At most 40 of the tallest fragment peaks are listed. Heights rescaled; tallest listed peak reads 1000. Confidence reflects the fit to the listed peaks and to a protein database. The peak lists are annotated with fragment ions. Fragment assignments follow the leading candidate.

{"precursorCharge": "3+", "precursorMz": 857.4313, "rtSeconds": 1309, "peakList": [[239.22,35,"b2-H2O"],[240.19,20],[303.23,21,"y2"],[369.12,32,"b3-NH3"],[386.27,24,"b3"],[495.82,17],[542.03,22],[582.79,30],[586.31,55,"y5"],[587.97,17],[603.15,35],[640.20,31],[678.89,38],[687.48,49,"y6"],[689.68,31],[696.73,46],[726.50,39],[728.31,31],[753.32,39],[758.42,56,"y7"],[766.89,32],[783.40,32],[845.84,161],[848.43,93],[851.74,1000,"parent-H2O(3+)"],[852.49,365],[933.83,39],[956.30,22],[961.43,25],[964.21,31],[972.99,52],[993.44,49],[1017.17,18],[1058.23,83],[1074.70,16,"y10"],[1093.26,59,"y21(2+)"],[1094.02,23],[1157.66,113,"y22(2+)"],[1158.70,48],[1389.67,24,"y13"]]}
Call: QKEAGLSQSHDDLSNTTATPSVRK
Certainty: 90%
Mods: none
Formula: C105H176N34O41
Monoisotopic mass: 2569.2732 Da
Precursor mass error: -0.4 ppm
Explained intensity: 50%
Precursor neutral mass: 2569.272 Da
Order taken from the database: Q1-K2, A4-D11, D12-S14, N15-T17, P20-V22, R23-K24

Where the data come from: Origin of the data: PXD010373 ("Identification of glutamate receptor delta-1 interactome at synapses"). This one is from Mus musculus. Experimental condition: strain: Swiss; material: brain synaptic membrane fraction; time: postnatal day 15; extract: immunoprecipitation, on-bead tryptic digest. Protein digestion was performed with trypsin. Fragmentation was carried out by HCD, with Orbitrap Fusion Lumos as the instrument. Expect fragment mass errors of up to 0.5 m/z.